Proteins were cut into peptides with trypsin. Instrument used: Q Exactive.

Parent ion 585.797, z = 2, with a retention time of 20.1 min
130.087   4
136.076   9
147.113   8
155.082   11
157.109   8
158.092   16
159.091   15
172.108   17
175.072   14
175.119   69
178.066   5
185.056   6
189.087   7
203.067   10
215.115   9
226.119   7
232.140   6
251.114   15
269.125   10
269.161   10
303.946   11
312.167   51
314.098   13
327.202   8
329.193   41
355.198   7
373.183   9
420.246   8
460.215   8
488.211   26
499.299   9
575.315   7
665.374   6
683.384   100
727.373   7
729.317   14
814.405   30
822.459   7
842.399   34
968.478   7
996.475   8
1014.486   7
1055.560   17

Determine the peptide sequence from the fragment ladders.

Precursor m/z 585.797, charge 2+, neutral mass 1169.579 Da.

Series: y; read from: C-terminus; start: water plus a proton (19.018):
y1 175.119: +156.101 = R
y2 232.140: +57.021 = G
y3 329.193: +97.053 = P
y5 499.299: +170.106 = a gap that could be A + V, or G + L/I
y7 683.384: +184.085 = a gap that could be P + S
y? 1055.560: +372.176 = perhaps W + W
How far from the last y ion to MH+? 115.03 = D

Series: b; read from: N-terminus; start: a proton (1.007):
b2 203.067: +202.060 = a gap that could be A + M, or D + S
b4 488.211: +285.144 = a gap that could be E + R, or V + W
b? 729.317: +241.106 = an unassigned stretch
b? 842.399: +113.082 = L/I
b? 996.475: +154.076 = a gap that could be G + P
Delta mass, final b ion to full peptide (MH+ minus water): 156.10 = R

The complement of y 1055.560 lies 87.03 from b 203.067: S
The complement of y 499.299 lies 57.02 from b 729.317: G

From these steps alone: DS[gap 285.144][gap 184.085]GLPGR. I and L are not distinguished.

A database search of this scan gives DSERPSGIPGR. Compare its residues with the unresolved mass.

285.144: ER, 285.144 by calculation
184.085: PS, 184.085 by calculation
Whole peptide: calculated 1169.579 Da, measured 1169.579.

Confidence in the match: secure
Peak assignments: y1 175.119 | y2 232.140 | y3 329.193 | y5 499.299 | y7 683.384 | y8^2 420.246 | y10 1055.560 | b2 203.067 | b4 488.211 | b7 729.317 | b8 842.399 | b10 996.475 | y1-18 157.109 | y1-17 158.092 | y2-17 215.115 | y3-17 312.167 | y7-18 665.374 | y8-17 822.459 | b2-18 185.056 | b3-18 314.098 | a2 175.072 | a4 460.215 | a8 814.405 | a10 968.478 | internal-PG 155.082 | internal-PSGI 355.198 | internal-SER 373.183